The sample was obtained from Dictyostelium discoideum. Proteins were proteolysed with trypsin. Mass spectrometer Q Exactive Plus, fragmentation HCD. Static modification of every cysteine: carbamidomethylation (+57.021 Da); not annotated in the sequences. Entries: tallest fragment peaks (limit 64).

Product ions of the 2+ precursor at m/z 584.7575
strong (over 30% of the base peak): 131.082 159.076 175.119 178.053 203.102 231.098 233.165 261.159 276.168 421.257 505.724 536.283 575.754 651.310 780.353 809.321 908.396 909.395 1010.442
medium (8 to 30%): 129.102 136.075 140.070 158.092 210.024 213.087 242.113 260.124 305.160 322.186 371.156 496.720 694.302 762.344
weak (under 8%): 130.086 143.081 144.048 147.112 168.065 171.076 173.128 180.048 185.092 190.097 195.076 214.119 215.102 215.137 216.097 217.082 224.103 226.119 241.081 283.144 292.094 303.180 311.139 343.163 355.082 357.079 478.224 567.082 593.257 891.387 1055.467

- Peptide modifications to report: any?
  No, none to report.

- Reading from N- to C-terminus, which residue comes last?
  The residue is arginine (R).

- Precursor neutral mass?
  1167.500 Da, i.e. (m/z − 1.00728) × 2.

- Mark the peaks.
  y1 at 175.119, y2 at 322.186, y3 at 421.257, y4 at 536.283, y5 at 651.310, y6 at 780.353, y7 at 909.395, y8 at 1010.442, y8++ at 505.724, b2 at 159.076, b3 at 260.124, y1-NH3 at 158.092, y2-NH3 at 305.160, y6-H2O at 762.344, y7-H2O at 891.387, y8-H2O++ at 496.720, b3-H2O at 242.113, b4-H2O at 371.156, a2 at 131.082, precursor-H2O++ at 575.754, internal TE-CO at 203.102, internal TE-H2O at 213.087, internal DV at 215.102, internal TE at 231.098

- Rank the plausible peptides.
  SATEEDDVFR
How sure: 0.99